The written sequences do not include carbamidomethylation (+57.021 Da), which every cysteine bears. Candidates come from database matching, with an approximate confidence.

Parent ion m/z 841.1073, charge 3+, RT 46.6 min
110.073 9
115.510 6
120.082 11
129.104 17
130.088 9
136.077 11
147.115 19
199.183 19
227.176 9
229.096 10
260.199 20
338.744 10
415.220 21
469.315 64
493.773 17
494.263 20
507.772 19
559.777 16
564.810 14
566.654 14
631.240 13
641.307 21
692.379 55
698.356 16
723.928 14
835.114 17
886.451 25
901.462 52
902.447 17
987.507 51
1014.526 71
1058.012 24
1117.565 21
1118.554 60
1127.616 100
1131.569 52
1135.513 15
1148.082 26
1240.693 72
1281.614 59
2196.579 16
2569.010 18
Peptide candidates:
- LLSDDRSNILIYMTGHGGNGFLK | high, 99%
Theoretical neutral mass: 2520.2795 Da
Mass error: +8.2 ppm
Backbone bonds with an ion: 12 of 22
Assigned peaks: 1127.616 [b10], 1240.693 [b11], 1014.526 [b9], 1118.554 [y11], 1281.614 [y12], 692.379 [y7], 1131.569 [b21++], 987.507 [y10], 1148.082 [y21++], 886.451 [y9], 1058.012 [b20++], 415.220 [y8++], 641.307 [y12++], 260.199 [y2], 494.263 [y10++], 507.772 [b9++], 147.115 [y1], 199.183 [a2], 129.104 [y1-H2O], 902.447 [y17-H2O++], 835.114 [parent-H2O+++], 559.777 [y11++], 120.082 [imm F], 136.077 [imm Y], 229.096 [int(GGN)], 110.073 [imm H], 227.176 [b2], 130.088 [y1-NH3]

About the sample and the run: Species of origin: Homo sapiens. The enzyme used for digestion was trypsin. Precursors were fragmented using HCD.